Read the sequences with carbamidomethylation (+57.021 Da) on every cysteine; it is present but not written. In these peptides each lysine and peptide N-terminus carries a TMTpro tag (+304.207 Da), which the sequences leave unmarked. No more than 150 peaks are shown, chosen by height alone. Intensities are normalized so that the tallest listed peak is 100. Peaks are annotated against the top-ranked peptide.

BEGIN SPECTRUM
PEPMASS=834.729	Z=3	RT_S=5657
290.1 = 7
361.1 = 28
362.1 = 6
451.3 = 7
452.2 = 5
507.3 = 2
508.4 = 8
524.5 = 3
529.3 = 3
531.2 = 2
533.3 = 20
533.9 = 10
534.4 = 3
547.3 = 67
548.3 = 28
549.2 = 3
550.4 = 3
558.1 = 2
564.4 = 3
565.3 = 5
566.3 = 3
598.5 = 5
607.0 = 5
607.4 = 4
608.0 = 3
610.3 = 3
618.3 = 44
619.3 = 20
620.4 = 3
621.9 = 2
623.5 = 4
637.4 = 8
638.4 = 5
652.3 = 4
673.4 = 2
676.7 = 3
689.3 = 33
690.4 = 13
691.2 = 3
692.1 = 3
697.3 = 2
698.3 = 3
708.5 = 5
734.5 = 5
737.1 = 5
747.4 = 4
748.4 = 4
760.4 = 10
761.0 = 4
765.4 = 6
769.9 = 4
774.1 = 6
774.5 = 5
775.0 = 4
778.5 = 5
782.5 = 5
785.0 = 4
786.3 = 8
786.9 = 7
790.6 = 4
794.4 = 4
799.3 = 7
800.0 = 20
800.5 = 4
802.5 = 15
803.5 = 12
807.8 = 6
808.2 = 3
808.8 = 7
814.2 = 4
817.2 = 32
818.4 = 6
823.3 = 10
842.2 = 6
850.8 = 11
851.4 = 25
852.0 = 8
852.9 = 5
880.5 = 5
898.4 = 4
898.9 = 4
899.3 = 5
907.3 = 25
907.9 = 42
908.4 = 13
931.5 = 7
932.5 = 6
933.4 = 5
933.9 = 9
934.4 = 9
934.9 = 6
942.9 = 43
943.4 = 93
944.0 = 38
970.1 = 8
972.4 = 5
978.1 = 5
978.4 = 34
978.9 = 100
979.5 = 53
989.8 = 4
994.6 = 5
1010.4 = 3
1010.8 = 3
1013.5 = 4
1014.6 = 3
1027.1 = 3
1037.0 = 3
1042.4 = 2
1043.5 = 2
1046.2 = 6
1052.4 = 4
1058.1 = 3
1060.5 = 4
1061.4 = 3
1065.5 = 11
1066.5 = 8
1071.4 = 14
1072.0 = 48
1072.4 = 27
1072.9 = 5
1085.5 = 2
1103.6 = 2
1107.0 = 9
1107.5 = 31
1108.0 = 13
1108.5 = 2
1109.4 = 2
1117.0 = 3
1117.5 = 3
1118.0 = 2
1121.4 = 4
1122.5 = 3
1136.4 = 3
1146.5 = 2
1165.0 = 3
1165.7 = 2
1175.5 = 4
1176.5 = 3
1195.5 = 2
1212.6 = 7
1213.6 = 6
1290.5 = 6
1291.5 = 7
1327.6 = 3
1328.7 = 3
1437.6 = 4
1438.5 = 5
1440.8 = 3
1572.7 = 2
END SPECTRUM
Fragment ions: 290.1 = y2 | 361.1 = y3 | 362.1 = y3 isotope | 529.3 = y4-H2O | 533.3 = b7^2 | 547.3 = y4 | 548.3 = y4 isotope | 565.3 = b2 | 618.3 = y5 | 619.3 = y5 isotope | 652.3 = b3 | 689.3 = y6 | 690.4 = y6 isotope | 747.4 = b4-H2O | 765.4 = b4 | 786.3 = b11^2 | 802.5 = y7 | 850.8 = b12^2 | 880.5 = b5 | 907.9 = b13^2 | 931.5 = y8 | 933.9 = b14-H2O^2 | 943.4 = b14^2 | 978.9 = b15^2 | 994.6 = b6 | 1060.5 = y9 | 1061.4 = y9 isotope | 1065.5 = b7 | 1066.5 = b7 isotope | 1072.0 = b16^2 | 1107.5 = b17^2 | 1175.5 = y10 | 1176.5 = y10 isotope | 1212.6 = b8 | 1213.6 = b8 isotope | 1290.5 = y11 | 1327.6 = b9 | 1328.7 = b9 isotope | 1437.6 = y12
Match: M[Oxidation]LSLDNAFDDEELAAWADR
ID confidence: very high, 99%
PTMs: oxidation on M1
Formula: C102[13C]7H165N25[15N]2O38S
Theoretical neutral mass: 2501.1705 Da
Bond coverage: 16 of 18
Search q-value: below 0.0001
Observed mass: 2501.165 Da
Order not fixed by the main ion series: M1-L2, D18-R19

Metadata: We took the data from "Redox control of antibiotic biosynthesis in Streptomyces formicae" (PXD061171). This one is from Streptomyces formicae. Sample conditions: material: whole-cell biomass; medium: SFM agar; time: 5 days growth. Digestion enzyme: trypsin. Spectra were recorded on Orbitrap Eclipse using CID fragmentation. Fragment m/z values are accurate only to about 0.5.